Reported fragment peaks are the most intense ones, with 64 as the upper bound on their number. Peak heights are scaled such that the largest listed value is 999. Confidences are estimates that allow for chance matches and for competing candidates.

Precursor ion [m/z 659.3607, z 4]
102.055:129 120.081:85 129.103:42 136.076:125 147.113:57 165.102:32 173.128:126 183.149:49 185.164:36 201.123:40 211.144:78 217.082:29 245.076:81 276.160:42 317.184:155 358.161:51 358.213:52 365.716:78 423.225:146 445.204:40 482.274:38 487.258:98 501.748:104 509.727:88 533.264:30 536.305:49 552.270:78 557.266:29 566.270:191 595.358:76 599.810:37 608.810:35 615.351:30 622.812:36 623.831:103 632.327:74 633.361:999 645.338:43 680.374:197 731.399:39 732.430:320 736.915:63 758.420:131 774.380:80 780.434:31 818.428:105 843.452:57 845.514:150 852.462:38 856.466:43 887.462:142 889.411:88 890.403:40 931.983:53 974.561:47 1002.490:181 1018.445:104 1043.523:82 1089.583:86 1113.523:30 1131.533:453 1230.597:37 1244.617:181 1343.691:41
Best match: AVDHIN[Deamidated]SRIAPALISSGISVVEQEK
Confidence: 0.70
Measured neutral mass: 2633.414 Da
Labelled peaks:
b13^2+: 680.374
E immonium: 102.055
y7: 818.428
b12^2+: 623.831
y5: 632.327
b14^2+: 736.915
b17-H2O^2+: 843.452
y1: 147.113
y1-H2O: 129.103
y2: 276.160
y6: 731.399
b17^2+: 852.462
b15^2+: 780.434
y4: 533.264

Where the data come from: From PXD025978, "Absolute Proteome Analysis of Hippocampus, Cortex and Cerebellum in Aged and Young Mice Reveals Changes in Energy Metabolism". Sample: Mus musculus. Protein cleavage by trypsin. Instrument: Q Exactive HF; fragmentation: HCD.